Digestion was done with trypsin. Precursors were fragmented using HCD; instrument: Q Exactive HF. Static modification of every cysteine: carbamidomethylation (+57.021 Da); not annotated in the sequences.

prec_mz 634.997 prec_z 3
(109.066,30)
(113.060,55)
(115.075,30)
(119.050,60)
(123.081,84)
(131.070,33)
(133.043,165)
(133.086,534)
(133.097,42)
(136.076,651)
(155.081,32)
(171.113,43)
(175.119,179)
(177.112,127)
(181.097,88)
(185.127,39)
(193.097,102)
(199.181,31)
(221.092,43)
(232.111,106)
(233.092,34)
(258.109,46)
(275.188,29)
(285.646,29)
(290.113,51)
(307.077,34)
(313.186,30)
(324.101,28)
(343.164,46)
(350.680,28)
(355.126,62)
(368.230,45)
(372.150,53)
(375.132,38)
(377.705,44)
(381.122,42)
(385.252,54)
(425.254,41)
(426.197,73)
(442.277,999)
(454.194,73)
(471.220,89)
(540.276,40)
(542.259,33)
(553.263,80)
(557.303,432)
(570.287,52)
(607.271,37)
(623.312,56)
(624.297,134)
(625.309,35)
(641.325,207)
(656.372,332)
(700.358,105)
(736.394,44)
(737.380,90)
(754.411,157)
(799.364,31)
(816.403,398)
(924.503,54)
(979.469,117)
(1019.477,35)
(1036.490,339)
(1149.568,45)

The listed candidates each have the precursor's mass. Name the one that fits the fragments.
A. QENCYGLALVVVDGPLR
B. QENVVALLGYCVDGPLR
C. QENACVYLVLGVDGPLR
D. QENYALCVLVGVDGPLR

Option B: QENVVALLGYCVDGPLR.

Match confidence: 0.99
Peaks accounted for: 133.043 is immonium C(cam), 136.076 is immonium Y, 155.081 is internal-GP, 171.113 is internal-VA, 175.119 is y1, 185.127 is internal-AL, 193.097 is internal-GY-CO, 221.092 is internal-GY, 258.109 is b2, 313.186 is internal-NVV, 324.101 is internal-YC, 343.164 is internal-ENV, 355.126 is b3-NH3, 368.230 is y3-NH3, 372.150 is b3, 375.132 is internal-CVD, 381.122 is internal-GYC, 385.252 is y3, 425.254 is y4-NH3, 442.277 is y4, 454.194 is b4-NH3, 471.220 is b4, 540.276 is y5-NH3, 553.263 is b5-NH3, 557.303 is y5, 570.287 is b5, 623.312 is b6-H2O, 624.297 is b6-NH3, 641.325 is b6, 656.372 is y6, 736.394 is b7-H2O, 737.380 is b7-NH3, 754.411 is b7, 816.403 is y7, 924.503 is b9, 979.469 is y8, 1036.490 is y9, 1149.568 is y10